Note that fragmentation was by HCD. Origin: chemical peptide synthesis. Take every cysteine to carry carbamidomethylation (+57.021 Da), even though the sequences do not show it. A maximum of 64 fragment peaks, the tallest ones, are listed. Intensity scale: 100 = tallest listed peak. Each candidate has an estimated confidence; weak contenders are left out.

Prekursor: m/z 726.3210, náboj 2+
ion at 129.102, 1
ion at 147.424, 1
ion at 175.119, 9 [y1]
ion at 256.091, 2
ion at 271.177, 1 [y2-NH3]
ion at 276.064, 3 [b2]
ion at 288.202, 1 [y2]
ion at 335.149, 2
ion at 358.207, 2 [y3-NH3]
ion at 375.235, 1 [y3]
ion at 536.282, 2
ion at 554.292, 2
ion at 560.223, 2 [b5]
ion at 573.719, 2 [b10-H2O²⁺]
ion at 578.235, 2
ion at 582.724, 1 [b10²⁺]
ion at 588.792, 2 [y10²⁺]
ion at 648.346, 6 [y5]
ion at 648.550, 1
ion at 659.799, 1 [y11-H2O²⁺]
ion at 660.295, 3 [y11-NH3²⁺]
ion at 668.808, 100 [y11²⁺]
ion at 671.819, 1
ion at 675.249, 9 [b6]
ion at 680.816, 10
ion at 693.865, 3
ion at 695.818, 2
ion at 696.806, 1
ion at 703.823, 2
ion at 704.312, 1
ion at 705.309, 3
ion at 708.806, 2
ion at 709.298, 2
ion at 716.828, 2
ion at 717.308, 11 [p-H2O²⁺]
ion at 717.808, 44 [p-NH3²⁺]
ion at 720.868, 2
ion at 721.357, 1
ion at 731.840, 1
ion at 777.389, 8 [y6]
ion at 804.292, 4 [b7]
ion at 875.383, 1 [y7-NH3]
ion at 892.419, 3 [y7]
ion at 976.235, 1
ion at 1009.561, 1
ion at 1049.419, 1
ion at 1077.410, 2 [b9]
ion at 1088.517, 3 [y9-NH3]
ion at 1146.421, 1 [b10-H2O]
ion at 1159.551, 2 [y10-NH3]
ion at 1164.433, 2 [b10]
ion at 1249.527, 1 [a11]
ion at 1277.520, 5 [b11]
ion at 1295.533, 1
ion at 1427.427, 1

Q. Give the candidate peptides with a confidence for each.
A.
1) DCAGRDECLSLR (99%)

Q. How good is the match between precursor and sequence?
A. Error in ppm: -1.3 (calculated m/z 726.3219).

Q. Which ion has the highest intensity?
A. m/z 668.808 is labelled y11²⁺, which refers to the last 11 residues (CAGRDECLSLR), charge 2+.

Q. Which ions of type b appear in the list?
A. b2, b5, b6, b7, b9, b10 and b11.